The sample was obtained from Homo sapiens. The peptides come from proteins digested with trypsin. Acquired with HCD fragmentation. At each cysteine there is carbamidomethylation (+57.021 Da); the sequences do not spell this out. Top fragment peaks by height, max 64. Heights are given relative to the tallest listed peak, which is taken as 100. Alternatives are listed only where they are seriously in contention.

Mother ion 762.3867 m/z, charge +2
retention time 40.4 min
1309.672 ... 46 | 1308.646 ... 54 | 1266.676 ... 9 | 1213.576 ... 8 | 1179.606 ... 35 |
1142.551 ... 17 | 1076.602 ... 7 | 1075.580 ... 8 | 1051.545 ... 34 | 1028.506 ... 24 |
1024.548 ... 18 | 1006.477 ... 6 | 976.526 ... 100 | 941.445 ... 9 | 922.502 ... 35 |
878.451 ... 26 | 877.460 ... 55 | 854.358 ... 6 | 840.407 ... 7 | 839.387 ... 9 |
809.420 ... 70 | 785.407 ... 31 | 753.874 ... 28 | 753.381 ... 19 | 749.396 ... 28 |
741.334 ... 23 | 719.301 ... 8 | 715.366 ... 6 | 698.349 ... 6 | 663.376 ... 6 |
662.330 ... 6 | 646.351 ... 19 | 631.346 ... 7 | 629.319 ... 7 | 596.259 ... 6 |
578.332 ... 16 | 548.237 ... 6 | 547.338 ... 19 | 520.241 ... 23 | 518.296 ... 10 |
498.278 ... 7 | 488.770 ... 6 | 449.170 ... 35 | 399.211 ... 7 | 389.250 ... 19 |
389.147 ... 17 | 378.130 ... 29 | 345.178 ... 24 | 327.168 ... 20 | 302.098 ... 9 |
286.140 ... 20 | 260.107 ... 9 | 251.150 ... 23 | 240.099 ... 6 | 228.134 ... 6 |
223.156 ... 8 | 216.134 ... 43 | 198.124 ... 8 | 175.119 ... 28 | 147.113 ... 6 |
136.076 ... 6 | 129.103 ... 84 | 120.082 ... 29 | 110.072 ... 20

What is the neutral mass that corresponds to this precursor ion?
1522.759 Da, calculated as (m/z − 1.00728) × 2.

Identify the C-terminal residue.
R, arginine.

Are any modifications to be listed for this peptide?
Yes, it bears deamidation on Q3.

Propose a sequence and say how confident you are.
SKQ[Deamidated]QEIYQELTR
Probability: 0.90

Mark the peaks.
136.076 [imm Y] | 175.119 [y1] | 198.124 [b2-H2O] | 216.134 [b2] | 327.168 [b3-H2O] | 345.178 [b3] | 389.250 [y3] | 518.296 [y4] | 629.319 [y5-NH3] | 646.351 [y5] | 698.349 [b6-NH3] | 715.366 [b6] | 753.381 [parent-H2O^2] | 753.874 [parent-NH3^2] | 809.420 [y6] | 922.502 [y7] | 1006.477 [b8] | 1051.545 [y8] | 1179.606 [y9] | 1308.646 [y10]